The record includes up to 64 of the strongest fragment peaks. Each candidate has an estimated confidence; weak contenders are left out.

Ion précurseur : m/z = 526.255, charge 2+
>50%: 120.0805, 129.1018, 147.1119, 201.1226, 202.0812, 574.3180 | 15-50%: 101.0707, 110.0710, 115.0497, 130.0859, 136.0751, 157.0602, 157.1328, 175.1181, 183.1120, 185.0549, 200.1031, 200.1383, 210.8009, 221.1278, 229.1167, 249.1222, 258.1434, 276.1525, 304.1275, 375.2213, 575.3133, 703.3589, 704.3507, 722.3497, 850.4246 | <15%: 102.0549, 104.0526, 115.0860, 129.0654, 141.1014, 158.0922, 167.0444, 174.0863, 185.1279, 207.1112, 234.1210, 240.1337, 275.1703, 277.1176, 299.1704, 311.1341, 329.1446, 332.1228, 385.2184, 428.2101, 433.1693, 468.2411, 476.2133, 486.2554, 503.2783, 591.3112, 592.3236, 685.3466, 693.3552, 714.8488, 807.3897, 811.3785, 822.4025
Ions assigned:
  147.1119 y1+ +K
  276.1525 y2+ +E
  375.2213 y3+ +V
  503.2783 y4+ +Q
  574.3180 y5+ +A
  703.3589 y6+ +E
  850.4246 y7+ +F
  202.0812 b2+ +SN
  129.1018 y1-H2O+
  130.0859 y1-NH3+
  258.1434 y2-H2O+
  486.2554 y4-NH3+
  685.3466 y6-H2O+
  185.0549 b2-NH3+
  332.1228 b3-NH3+
  174.0863 a2+
  299.1704 int(AQV)
  311.1341 int(EAQ-H2O)
  329.1446 int(EAQ)
  428.2101 int(EAQV)
  476.2133 int(FEAQ)
  101.0707 immonium Q
  102.0549 immonium E
  120.0805 immonium F
Candidate: SNFEAQVEK
Chance of being right: 99%
Monoisotopic mass: 1050.4982 Da
Share of listed intensity explained: 51%
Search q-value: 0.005
Order not fixed by the main ion series: S1-N2

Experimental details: Digested with trypsin. The mass spectrometer used for acquisition was Q Exactive HF.